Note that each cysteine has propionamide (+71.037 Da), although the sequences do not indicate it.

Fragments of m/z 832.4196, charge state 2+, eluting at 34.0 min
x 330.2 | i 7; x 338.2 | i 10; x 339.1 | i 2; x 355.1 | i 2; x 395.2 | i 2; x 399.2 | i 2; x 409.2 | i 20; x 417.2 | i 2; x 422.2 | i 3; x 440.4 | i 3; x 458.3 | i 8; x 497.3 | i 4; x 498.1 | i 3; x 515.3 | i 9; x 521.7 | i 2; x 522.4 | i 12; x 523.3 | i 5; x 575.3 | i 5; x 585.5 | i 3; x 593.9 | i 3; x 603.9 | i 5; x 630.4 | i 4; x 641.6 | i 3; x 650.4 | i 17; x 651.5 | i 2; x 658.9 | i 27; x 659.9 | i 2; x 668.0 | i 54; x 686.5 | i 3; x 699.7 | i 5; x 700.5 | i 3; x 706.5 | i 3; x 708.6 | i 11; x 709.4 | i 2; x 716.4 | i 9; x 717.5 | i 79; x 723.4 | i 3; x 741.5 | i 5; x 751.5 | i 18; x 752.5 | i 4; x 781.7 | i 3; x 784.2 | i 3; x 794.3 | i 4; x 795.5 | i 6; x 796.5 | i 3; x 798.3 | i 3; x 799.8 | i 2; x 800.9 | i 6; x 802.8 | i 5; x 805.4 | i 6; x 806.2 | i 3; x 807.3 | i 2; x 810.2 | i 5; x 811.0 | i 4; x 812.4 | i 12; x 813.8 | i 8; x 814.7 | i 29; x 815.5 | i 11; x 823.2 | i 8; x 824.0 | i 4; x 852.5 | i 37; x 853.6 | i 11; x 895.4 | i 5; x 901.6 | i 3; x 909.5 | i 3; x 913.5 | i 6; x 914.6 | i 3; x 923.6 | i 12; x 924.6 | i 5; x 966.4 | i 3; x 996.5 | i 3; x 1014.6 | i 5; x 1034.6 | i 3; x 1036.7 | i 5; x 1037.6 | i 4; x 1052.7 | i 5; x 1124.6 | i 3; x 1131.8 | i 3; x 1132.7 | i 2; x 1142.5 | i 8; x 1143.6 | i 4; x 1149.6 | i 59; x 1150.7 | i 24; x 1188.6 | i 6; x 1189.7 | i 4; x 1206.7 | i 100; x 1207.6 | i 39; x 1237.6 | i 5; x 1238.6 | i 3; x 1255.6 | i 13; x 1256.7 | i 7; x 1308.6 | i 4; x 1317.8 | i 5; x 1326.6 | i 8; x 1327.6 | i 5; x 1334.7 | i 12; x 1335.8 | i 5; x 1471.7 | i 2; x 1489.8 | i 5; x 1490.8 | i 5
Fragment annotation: b3+ (330.2) | y2+ (338.2) | y3+ (409.2) | b4+ (458.3) | b5-H2O+ (497.3) | b5+ (515.3) | y4+ (522.4) | y4+ M+1 (523.3) | y5+ (650.4) | y5+ M+1 (651.5) | y12-H2O++ (658.9) | y12++ (668.0) | y13-H2O++ (708.6) | y13++ (717.5) | b7-H2O+ (723.4) | b7+ (741.5) | y6+ (751.5) | y6+ M+1 (752.5) | b8-H2O+ (794.3) | b8+ (812.4) | y7+ (852.5) | y7+ M+1 (853.6) | b9-H2O+ (895.4) | b9+ (913.5) | b9+ M+1 (914.6) | y8+ (923.6) | y8+ M+1 (924.6) | b10-H2O+ (996.5) | b10+ (1014.6) | y9-H2O+ (1034.6) | y9+ (1052.7) | b11-H2O+ (1124.6) | b11+ (1142.5) | b11+ M+1 (1143.6) | y10+ (1149.6) | y10+ M+1 (1150.7) | y11-H2O+ (1188.6) | y11+ (1206.7) | y11+ M+1 (1207.6) | b12-H2O+ (1237.6) | b12+ (1255.6) | b12+ M+1 (1256.7) | b13-H2O+ (1308.6) | y12-NH3+ (1317.8) | b13+ (1326.6) | b13+ M+1 (1327.6) | y12+ (1334.7) | y12+ M+1 (1335.8) | b14-H2O+ (1471.7) | b14+ (1489.8) | b14+ M+1 (1490.8)
Leading candidate: TEVQGPEATTQIAYR
Match probability: 99%
Theoretical neutral mass: 1662.8213 Da; Precursor error: +2.0 ppm; Bond coverage: 13 of 14; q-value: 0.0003; Observed mass: 1662.825 Da; Residues whose order the peaks leave open: T1-E2

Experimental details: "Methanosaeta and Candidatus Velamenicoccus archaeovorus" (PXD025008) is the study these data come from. Sample details: run type: fraction series; organism: Methanosaeta and Candidatus Velamenicoccus archaeovorus (enrichment culture); material: cells; medium: methanogenic medium with limonene as carbon source; fraction: gel slice 10. enzyme=trypsin. MS/MS on LTQ Orbitrap Velos, fragmentation by CID. Fragment tolerance: 0.5 m/z.